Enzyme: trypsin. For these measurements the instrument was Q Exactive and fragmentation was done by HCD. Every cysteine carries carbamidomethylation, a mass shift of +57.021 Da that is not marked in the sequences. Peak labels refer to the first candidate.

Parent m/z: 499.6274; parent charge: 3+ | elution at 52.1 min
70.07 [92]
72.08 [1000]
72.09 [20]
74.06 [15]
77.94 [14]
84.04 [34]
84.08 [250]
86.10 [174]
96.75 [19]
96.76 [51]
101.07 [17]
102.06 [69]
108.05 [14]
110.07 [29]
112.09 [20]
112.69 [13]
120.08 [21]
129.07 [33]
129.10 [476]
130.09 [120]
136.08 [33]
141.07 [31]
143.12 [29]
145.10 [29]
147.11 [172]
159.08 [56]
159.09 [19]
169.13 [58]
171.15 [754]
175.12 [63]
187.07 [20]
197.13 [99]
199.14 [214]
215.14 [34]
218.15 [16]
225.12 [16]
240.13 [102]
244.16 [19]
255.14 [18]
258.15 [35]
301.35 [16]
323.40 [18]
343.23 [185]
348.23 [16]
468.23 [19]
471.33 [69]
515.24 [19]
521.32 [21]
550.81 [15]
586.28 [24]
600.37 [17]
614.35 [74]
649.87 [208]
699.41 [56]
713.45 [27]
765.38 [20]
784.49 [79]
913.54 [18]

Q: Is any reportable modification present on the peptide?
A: No, none to report.

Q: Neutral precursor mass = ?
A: Neutral mass = 3 × (m/z − 1.00728) = 1495.860 Da.

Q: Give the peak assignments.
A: 70.07 imm(P), 72.08 imm(V), 74.06 y1++, 84.04 imm(E-H2O), 84.08 imm(K-NH3), 86.10 imm(L/I), 101.07 int. AG-CO, 102.06 imm(E), 129.07 int. AG, 129.10 y1-H2O, 130.09 y1-NH3, 147.11 y1, 159.08 int. GE-CO, 169.13 int. PV-CO, 171.15 a2, 187.07 int. GE, 197.13 int. PV, 199.14 b2, 240.13 int. EK-H2O, 258.15 int. EK, 343.23 y3, 471.33 y4, 521.32 y9++, 600.37 y5, 614.35 y11++, 649.87 y12++, 699.41 y13++, 713.45 y6, 784.49 y7, 913.54 y8

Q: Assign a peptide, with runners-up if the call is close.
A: VVAGEKEAIEKPVK 0.99

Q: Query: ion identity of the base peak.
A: The signal at m/z 72.08 corresponds to imm(V), namely the immonium ion of valine.

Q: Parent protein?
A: Protein dpy-30 homolog (TRIADDRAFT_57103, B3S0M5, Trichoplax adhaerens), residues 37 to 50.

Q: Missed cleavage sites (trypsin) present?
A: 1 in total, after K6.

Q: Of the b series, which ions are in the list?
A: b2.